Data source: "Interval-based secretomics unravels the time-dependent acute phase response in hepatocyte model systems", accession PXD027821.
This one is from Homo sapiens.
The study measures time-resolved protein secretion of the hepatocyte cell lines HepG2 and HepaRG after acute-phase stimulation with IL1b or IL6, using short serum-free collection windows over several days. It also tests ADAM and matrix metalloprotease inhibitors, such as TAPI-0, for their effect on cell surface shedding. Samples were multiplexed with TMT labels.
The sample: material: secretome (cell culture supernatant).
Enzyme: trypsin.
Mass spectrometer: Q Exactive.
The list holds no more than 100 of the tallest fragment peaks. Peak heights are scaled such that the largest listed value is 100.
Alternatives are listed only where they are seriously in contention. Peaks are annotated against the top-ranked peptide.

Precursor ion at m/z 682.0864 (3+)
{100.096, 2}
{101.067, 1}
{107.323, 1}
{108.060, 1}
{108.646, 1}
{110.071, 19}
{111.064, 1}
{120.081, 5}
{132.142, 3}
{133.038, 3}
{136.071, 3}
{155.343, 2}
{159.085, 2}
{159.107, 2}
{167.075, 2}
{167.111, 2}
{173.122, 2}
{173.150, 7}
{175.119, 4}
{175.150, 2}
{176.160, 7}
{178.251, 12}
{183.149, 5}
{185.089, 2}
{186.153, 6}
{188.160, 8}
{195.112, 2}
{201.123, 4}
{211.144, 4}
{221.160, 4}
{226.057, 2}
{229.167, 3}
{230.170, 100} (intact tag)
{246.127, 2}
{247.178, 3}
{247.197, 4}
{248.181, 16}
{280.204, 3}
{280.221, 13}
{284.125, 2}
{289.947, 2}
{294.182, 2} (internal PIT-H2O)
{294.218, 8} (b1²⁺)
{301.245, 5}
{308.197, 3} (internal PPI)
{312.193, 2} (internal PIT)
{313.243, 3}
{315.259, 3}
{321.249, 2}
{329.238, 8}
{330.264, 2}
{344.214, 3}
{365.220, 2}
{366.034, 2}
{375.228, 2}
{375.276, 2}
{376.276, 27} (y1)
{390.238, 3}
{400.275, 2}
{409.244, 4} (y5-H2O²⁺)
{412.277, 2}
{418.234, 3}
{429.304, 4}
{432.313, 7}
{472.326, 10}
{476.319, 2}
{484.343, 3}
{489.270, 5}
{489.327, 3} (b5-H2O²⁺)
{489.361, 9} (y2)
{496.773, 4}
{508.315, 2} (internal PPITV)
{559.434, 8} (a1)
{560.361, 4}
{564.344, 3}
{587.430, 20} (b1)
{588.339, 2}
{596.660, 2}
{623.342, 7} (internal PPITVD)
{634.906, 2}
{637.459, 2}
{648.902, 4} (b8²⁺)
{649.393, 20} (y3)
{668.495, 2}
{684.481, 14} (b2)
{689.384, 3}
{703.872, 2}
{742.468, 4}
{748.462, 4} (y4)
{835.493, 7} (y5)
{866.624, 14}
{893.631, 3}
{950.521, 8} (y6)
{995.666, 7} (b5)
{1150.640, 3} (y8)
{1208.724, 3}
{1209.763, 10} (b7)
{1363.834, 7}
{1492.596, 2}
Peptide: [+229.1629]-K[+229.1629]PPITVDSVC[+57.0215]LK[+229.1629] (99%)
Modified residues: a TMT 6/10/11-plex tag on the N-terminus, a TMT 6/10/11-plex tag on K1, carbamidomethylation on C10 and a TMT 6/10/11-plex tag on K12; Elemental formula: C84[13C]12H165N18[15N]3O24S; Calculated mass: 2043.2371 Da; Precursor mass error: +0.1 ppm; Explained intensity: 48%; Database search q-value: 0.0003; Measured neutral mass: 2043.237 Da